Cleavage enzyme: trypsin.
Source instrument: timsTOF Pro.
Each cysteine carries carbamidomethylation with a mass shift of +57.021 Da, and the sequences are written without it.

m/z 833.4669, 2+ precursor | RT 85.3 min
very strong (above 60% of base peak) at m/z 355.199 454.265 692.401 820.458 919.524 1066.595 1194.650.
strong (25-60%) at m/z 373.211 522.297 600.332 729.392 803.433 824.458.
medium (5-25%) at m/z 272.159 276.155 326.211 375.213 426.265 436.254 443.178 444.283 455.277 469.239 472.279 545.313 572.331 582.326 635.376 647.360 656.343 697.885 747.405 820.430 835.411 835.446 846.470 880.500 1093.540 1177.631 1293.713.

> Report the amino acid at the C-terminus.
Lysine, i.e. K.

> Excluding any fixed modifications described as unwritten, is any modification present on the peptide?
No, there is none to report.

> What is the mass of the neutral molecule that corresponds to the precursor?
The value is 1664.919 Da, the product of (m/z − 1.00728) and 2.

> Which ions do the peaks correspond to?
mz,ion
276.155,y(2)+ +EK
522.297,y(4)+ +FV
635.376,y(5)+ +L
692.401,y(6)+ +G
820.458,y(7)+ +Q
919.524,y(8)+ +V
1066.595,y(9)+ +F
1194.650,y(10)+ +Q
1293.713,y(11)+ +V
647.360,y(11)++
697.885,y(12)++ +T
272.159,b(3)+ +SAL
373.211,b(4)+ +T
472.279,b(5)+ +V
600.332,b(6)+ +Q
747.405,b(7)+ +F
846.470,b(8)+ +V
803.433,y(7)-NH3+
1177.631,y(10)-NH3+
355.199,b(4)-H2O+
454.265,b(5)-H2O+
582.326,b(6)-H2O+
729.392,b(7)-H2O+
444.283,a(5)+
824.458,prec-H2O++

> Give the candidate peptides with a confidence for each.
- SALTVQFVQGLFVEK 99%